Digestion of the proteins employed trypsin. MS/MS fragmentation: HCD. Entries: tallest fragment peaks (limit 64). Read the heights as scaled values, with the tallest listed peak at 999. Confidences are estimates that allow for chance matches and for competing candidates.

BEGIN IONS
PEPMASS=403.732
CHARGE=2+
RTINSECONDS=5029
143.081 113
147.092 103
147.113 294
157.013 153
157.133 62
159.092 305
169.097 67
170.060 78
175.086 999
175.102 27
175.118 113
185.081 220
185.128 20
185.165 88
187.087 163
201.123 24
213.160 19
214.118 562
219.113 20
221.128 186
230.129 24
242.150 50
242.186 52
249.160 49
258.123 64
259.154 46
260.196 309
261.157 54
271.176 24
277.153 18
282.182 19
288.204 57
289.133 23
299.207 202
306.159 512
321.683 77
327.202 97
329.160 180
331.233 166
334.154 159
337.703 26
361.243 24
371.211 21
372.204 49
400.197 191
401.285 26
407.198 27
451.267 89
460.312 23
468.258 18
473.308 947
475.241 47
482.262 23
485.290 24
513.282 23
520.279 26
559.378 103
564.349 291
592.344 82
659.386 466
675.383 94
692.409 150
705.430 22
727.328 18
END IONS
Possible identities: {"FWAAAIK": "high"}
Modified residues: none
Chemical formula: C41H59N9O8
Calculated monoisotopic mass: 805.4487 Da
Explained intensity: 50%
Source protein: Uncharacterized protein (B9G79_07050, A0A1Z3N7B5)
Residues: 369-375
Measured neutral mass: 805.449 Da
Peak identities:
473.308,y5
214.118,internal AAA
306.159,a2
659.386,y6
260.196,y2
159.092,imm W
147.113,y1
400.197,internal WAAA
329.160,internal WAA
331.233,y3
334.154,b2
327.202,internal AAAI
321.683,y6-NH3++
242.186,y2-H2O